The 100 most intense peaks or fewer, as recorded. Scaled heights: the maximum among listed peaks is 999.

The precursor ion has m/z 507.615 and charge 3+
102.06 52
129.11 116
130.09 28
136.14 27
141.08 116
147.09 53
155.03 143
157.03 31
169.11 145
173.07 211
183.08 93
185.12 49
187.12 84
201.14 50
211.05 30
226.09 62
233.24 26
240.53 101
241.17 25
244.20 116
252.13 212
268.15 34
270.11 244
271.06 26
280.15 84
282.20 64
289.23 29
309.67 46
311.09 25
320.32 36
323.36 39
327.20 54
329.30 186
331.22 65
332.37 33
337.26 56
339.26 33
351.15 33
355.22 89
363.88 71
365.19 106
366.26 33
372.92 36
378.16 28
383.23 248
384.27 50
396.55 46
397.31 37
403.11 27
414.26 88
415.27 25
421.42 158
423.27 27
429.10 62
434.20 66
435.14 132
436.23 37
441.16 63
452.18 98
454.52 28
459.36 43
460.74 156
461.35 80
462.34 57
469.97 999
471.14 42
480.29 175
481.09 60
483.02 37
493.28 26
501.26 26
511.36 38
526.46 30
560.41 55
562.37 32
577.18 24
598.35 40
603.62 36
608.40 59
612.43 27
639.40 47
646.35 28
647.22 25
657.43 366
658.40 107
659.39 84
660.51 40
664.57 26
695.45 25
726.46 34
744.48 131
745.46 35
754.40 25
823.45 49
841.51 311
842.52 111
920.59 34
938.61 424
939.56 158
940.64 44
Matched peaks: 147.09 (y1 +K), 244.20 (y2 +P), 331.22 (y3 +S), 459.36 (y4 +K), 560.41 (y5 +T), 657.43 (y6 +P), 329.30 (y6(2+)), 744.48 (y7 +S), 841.51 (y8 +P), 421.42 (y8(2+)), 938.61 (y9 +P), 469.97 (y9(2+)), 612.43 (y12(2+) +ATL), 201.14 (b2 +EA), 129.11 (y1-H2O), 183.08 (b2-H2O), 280.15 (b3-H2O), 452.18 (b5-H2O), 102.06 (a1), 173.07 (a2), 270.11 (a3), 658.40 (y6 iso1), 745.46 (y7 iso1), 842.52 (y8 iso1), 939.56 (y9 iso1)
Call: EAPATLPPSPTKSPK (very strong, 99%)
PTMs: none
Chemical formula: C68H113N17O22
Cleavages seen: 11 of 14
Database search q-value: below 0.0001
Taxon: Mus musculus
Precursor neutral mass: 1519.823 Da
Stretches of unproven order: E1-A2, A4-L6

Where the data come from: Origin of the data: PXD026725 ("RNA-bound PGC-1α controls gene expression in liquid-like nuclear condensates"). Species sampled: Mus musculus. The proteins were cleaved with trypsin. Fragment tolerance: 0.5 m/z.